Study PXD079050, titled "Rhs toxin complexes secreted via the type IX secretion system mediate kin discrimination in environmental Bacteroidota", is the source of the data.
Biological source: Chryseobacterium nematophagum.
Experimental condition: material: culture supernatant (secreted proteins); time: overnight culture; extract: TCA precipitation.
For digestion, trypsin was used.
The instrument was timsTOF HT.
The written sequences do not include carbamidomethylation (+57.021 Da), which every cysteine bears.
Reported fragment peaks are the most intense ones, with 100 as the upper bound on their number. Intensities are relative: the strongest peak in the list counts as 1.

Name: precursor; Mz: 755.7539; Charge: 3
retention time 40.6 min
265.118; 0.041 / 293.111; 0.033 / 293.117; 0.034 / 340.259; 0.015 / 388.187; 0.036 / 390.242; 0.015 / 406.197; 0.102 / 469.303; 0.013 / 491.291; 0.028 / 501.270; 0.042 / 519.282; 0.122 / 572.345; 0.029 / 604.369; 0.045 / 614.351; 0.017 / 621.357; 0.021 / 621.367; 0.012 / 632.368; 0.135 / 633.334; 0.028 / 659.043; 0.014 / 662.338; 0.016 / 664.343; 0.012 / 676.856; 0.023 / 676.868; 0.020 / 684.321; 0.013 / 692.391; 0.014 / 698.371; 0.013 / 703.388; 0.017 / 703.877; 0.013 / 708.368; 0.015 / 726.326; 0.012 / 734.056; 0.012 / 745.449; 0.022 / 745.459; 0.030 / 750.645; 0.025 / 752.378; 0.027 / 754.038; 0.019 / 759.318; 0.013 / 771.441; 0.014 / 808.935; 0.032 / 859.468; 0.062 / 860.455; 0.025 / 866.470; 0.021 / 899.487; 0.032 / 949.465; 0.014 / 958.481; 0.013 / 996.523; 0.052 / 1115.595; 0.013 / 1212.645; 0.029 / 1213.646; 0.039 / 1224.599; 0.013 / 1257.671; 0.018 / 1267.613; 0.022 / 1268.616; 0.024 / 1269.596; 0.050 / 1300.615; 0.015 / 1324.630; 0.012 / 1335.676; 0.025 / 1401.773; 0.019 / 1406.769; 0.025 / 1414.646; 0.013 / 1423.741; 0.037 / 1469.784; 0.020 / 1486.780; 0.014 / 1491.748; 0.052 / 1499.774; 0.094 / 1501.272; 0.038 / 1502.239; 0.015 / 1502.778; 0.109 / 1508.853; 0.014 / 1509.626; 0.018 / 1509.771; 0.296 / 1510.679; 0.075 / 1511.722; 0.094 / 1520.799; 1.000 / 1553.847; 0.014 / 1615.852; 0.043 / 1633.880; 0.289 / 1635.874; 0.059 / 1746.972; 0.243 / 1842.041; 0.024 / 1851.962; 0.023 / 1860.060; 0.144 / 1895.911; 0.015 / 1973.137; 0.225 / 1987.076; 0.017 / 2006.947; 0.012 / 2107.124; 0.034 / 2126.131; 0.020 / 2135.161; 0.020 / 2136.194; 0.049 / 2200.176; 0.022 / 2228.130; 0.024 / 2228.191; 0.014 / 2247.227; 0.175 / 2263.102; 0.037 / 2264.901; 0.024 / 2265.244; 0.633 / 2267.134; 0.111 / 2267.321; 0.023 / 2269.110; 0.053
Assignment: EYLLLIPAKNNHGTEGLINR
Probability correct: 0.99
Competing matches: none
Calculated mass: 2264.2277 Da; Precursor error: +5.4 ppm; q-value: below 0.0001; Protein match: Uncharacterized protein (D1632_10245, A0A3M7LCL7); Organism: Chryseobacterium nematophagum; Observed mass: 2264.240 Da; Residues whose order the peaks leave open: G13-E15, G16-R20
Matched peaks: {"265.118": "a2+", "293.111": "b2+", "340.259": "int LLL", "388.187": "b3-H2O+", "390.242": "int YLL", "406.197": "b3+", "501.270": "b4-H2O+", "519.282": "b4+", "572.345": "y5+", "604.369": "a5+", "614.351": "b5-H2O+", "632.368": "b5+", "662.338": "int PAKNNH", "676.856": "y12++", "745.449": "b6+", "752.378": "y14-NH3++", "808.935": "y15-NH3++", "859.468": "y8+", "996.523": "y9+", "1224.599": "y11+", "1335.676": "y12-NH3+", "1406.769": "b12+", "1423.741": "y13+", "1502.778": "y14-H2O+", "1520.799": "y14+", "1615.852": "y15-H2O+", "1633.880": "y15+", "1746.972": "y16+", "1842.041": "y17-H2O+", "1860.060": "y17+", "1973.137": "y18+", "2136.194": "y19+", "2265.244": "precursor+"}